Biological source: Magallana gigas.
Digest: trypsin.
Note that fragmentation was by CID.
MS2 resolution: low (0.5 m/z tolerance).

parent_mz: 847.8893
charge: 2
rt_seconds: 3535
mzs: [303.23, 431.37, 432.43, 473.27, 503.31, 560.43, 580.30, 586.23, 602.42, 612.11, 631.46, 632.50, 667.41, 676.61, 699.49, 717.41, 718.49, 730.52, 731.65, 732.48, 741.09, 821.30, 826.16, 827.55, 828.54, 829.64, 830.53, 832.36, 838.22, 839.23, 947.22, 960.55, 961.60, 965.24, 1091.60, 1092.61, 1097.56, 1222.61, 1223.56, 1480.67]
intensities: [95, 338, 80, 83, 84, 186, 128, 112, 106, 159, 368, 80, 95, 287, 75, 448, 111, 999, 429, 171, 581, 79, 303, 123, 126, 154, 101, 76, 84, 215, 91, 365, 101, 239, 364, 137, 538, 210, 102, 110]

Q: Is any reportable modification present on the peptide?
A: None to report.

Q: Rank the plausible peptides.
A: TIEEMMDDVAEQRK
Posterior probability: 0.99
Runners-up: none close

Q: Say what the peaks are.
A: y2 (303.23); y3 (431.37); y4 (560.43); y5 (631.46); y6 (730.52); y8 (960.55); y9 (1091.60); y10 (1222.61); y10²⁺ (612.11); y11²⁺ (676.61); y12 (1480.67); y12²⁺ (741.09); b4 (473.27); y7-H2O (827.55); y7-NH3 (828.54); y11-H2O²⁺ (667.41); b5-H2O (586.23); b6-H2O (717.41); b7-H2O (832.36); p-H2O²⁺ (839.23); y3 iso1 (432.43); y5 iso1 (632.50); b6-H2O iso1 (718.49); y6 iso1 (731.65); y8 iso1 (961.60); y9 iso1 (1092.61); y10 iso1 (1223.56)

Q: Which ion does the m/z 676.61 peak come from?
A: The peak at m/z 676.61 is assigned to y11²⁺, which represents the last 11 residues (EMMDDVAEQRK), charge 2+.

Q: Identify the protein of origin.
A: NADH dehydrogenase [ubiquinone] 1 beta subcomplex subunit 9 (A0A8W8KG45), residues 153 to 166; it is shared, with other genes numbering 1.